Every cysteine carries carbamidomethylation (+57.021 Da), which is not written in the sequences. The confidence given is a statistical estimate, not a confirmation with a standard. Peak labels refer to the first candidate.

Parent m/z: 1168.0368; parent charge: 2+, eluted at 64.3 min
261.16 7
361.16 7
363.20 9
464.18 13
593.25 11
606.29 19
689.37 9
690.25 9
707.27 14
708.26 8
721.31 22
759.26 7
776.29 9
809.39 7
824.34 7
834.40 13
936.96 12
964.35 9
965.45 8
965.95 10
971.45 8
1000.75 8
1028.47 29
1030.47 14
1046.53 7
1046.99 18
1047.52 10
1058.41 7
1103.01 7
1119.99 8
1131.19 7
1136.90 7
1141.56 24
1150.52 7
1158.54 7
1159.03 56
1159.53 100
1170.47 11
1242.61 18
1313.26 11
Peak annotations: y3 +STR = 363.20; y5 +QD = 606.29; y6 +D = 721.31; y7 +L = 834.40; y8 +H = 971.45; y9 +G = 1028.47; y10 +L = 1141.56; y11 +T = 1242.61; b4 = 464.18; b6 +QD = 707.27; b18^2 = 1030.47; b6-17 = 690.25; b7-18 = 776.29; prec-18^2 = 1159.03; prec-17^2 = 1159.53
Peptide: ENYGQDSWITLGHLDQDSTR
Match confidence: near certain
Next best: none close
Elemental formula: C99H147N29O37 | Monoisotopic mass: 2334.0513 Da | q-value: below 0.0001

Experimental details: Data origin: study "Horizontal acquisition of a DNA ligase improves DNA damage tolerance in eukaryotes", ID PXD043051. Organism(s): Adineta vaga. Conditions of this sample: material: whole animal soluble protein extract. The peptides result from digestion with trypsin. Recorded on timsTOF Pro.